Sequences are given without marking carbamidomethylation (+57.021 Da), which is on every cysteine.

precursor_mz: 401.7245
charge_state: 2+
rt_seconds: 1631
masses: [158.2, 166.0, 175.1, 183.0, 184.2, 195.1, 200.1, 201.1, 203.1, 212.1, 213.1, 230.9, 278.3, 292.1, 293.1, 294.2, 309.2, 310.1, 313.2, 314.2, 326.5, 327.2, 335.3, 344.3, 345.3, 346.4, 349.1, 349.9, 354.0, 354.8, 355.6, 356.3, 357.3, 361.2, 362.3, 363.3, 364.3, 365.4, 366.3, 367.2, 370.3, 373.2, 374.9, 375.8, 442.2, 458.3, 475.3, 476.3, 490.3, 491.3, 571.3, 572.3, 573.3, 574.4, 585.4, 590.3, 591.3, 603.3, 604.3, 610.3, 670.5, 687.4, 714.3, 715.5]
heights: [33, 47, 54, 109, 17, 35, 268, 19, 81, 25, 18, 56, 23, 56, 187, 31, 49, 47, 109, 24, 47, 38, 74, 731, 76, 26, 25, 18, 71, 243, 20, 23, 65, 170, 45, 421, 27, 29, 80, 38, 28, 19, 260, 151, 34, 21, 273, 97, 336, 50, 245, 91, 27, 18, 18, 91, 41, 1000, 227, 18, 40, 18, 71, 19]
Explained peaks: y1 +R = 175.1, y3 +SV = 361.2, y4 +E = 490.3, y5 +L = 603.3, b2 +AQ = 200.1, b3 +L = 313.2, b4 +E = 442.2, y1-NH3 = 158.2, y6-NH3 = 714.3, b2-NH3 = 183.0, b6-H2O = 610.3, y3 iso1 = 362.3, y4 iso1 = 491.3, y5 iso1 = 604.3, y6-NH3 iso1 = 715.5
Assignment: AQLESVR
Confidence: 0.98
Mods: none
Elemental formula: C33H59N11O12
Monoisotopic mass: 801.4345 Da
Precursor mass error: -0.0 ppm
Share of listed intensity explained: 38%
Backbone bonds with an ion: 4 of 6
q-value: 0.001
Protein match: Uncharacterized protein (TCDM_05339, V5AZ24)
Species: Trypanosoma cruzi
Order not fixed by the main ion series: A1-Q2, S5-V6

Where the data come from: The sample was obtained from Trypanosoma cruzi Dm28c. The study looks for protein interactors of the mRNA export factors TcSub2 and TceIF4AIII in Trypanosoma cruzi, to find new parts of the trypanosome mRNA maturation and export machinery. Each bait purification is paired with a wild-type control purification. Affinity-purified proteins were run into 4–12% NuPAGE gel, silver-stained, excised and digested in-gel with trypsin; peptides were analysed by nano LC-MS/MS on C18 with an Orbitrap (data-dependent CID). Sample conditions: strain: Dm28c; genotype: wild type. Proteolysis: trypsin. The data come from LTQ Orbitrap XL ETD. The fragment scans are low resolution (about ±0.5 m/z).